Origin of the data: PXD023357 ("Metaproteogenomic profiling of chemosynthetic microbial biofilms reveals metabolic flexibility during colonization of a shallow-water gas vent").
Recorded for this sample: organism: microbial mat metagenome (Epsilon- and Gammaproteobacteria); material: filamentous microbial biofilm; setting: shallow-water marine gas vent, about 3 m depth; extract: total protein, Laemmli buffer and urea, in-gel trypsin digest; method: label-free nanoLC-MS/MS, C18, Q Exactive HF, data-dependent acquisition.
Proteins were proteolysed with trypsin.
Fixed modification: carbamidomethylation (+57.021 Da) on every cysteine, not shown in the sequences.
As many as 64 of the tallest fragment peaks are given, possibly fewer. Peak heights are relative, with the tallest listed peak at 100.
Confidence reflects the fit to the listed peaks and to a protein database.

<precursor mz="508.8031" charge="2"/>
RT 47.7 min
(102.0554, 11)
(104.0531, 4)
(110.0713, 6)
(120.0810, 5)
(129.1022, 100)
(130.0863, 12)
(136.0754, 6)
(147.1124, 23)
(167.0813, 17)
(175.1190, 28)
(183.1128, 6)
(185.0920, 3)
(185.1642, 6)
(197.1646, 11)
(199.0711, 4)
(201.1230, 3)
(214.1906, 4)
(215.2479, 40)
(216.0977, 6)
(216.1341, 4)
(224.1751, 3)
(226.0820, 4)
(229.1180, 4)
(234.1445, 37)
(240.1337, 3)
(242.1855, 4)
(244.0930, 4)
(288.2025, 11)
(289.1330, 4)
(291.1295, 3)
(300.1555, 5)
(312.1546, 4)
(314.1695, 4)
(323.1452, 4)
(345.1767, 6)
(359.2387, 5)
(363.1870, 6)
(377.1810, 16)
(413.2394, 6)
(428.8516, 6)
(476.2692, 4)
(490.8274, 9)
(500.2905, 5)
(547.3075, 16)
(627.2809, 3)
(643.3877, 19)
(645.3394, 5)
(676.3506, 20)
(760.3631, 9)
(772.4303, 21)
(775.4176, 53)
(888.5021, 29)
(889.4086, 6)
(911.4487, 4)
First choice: KLVEALESK
Posterior probability: 99%
Calculated mass: 1015.5914 Da; Error: +0.3 ppm; Cleavages seen: 8 of 8
Assignments:
102.0554	imm(E)
129.1022	y1-H2O
130.0863	y1-NH3
147.1124	y1
214.1906	a2
216.1341	y2-H2O
224.1751	b2-H2O
234.1445	y2
242.1855	b2
300.1555	int VEA
314.1695	int EAL
345.1767	y3-H2O
363.1870	y3
413.2394	int LVEA
476.2692	y4
500.2905	precursor-NH3++
547.3075	y5
676.3506	y6
775.4176	y7
888.5021	y8